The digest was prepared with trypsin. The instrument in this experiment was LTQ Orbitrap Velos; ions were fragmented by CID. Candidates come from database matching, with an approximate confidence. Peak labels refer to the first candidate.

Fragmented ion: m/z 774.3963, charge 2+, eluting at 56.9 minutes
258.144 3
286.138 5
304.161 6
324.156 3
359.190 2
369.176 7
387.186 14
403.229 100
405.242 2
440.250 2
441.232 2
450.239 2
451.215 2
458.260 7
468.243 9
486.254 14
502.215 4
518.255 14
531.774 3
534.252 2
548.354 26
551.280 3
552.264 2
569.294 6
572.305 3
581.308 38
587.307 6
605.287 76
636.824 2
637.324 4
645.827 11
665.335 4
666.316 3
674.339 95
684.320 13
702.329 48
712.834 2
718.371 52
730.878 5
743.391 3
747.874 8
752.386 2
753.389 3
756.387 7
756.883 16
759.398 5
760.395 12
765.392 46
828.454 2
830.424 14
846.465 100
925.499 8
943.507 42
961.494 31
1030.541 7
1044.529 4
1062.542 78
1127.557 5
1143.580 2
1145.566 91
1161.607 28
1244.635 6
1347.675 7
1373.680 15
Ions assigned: 403.229: y3, 846.465: y7, 674.339: y12++, 1145.566: b11, 1062.542: y9, 605.287: y5, 718.371: y6, 702.329: b7, 765.392: parent-H2O++, 943.507: b9, 581.308: y10++, 961.494: y8, 1161.607: y10, 1373.680: b13, 486.254: b5, 387.186: b4, 830.424: b8, 518.255: y4, 684.320: b7-H2O, 645.827: y11++, 468.243: b5-H2O, 925.499: b9-H2O, 1030.541: b10, 1347.675: y12, 458.260: a5, 369.176: b4-H2O, 569.294: b6-H2O, 587.307: b6, 1244.635: b12, 304.161: y2, 1127.557: b11-H2O, 730.878: y13++, 286.138: int(GEV), 665.335: y12-H2O++, 1044.529: y9-H2O, 637.324: y11-H2O++ M+1, 531.774: y9++, 572.305: y10-H2O++, 258.144: b3, 636.824: y11-H2O++, 359.190: a4, 828.454: y7-H2O
Ranking:
1) SLGEVTDKISDVER (prob. 0.99)
Modified residues: none; Elemental formula: C64H110N18O26; Order not fixed by the main ion series: none